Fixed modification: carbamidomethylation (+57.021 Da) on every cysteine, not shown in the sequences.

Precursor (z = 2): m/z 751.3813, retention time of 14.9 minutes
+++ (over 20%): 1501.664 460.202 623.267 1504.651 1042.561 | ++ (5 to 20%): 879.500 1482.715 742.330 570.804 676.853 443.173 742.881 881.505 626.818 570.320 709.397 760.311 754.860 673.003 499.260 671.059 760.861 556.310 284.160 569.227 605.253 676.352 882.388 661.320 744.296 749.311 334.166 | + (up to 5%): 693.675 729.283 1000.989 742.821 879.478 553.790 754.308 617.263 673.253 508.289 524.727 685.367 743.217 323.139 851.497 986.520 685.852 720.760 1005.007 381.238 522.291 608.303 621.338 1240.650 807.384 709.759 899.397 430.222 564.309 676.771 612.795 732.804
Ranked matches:
- VNERPIGIYPTEN (0.99)
Calculated mass: 1500.7573 Da | Precursor mass error: -6.1 ppm | Intensity explained: 33% | Source protein: Uncharacterized protein (Amuc_0338, B2UMX1) | Protein's organism: Akkermansia muciniphila | Observed mass: 1500.748 Da
Assigned peaks:
y4-NH3+: 443.17
y4+: 460.20
b4+: 499.26
b10++: 570.32
y5-H2O+: 605.25
y5+: 623.27
b12-H2O++: 676.35
b12-NH3++: 676.85
b12++: 685.37
b6+: 709.40
parent-NH3++: 742.88
b8+: 879.50
b9+: 1042.56
b11+: 1240.65

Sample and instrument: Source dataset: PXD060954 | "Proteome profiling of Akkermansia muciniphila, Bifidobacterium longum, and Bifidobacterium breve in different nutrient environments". Biological source: Akkermansia muciniphila ATCC BAA-835. Conditions of this sample: strain: ATCC BAA-835; treatment: monoculture; medium: BHI base medium; material: cell pellet; time: 24 h. enzyme=trypsin. The mass spectrometer used for acquisition was timsTOF Pro.